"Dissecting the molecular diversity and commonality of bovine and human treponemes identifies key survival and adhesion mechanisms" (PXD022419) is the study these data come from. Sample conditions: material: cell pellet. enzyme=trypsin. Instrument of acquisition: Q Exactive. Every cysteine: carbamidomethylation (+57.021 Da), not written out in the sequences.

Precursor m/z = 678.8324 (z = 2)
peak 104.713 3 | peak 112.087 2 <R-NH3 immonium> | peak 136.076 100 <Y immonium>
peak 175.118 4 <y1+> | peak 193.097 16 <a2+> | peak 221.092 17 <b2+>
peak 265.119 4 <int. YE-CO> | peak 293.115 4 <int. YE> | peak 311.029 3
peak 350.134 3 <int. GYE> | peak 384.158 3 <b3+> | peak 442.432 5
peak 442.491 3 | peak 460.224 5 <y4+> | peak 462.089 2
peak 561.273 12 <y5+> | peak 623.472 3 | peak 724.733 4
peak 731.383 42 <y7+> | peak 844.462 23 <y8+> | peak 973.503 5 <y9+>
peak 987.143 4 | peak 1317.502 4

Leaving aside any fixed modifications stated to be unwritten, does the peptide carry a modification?
Nope.

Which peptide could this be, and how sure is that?
YGYELGLTGNNR
Assignment confidence: 99%

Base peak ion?
The m/z 136.076 peak is Y immonium, meaning the immonium ion of tyrosine.

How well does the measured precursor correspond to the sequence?
By calculation the m/z is 678.8308, which means an error of +2.4 ppm.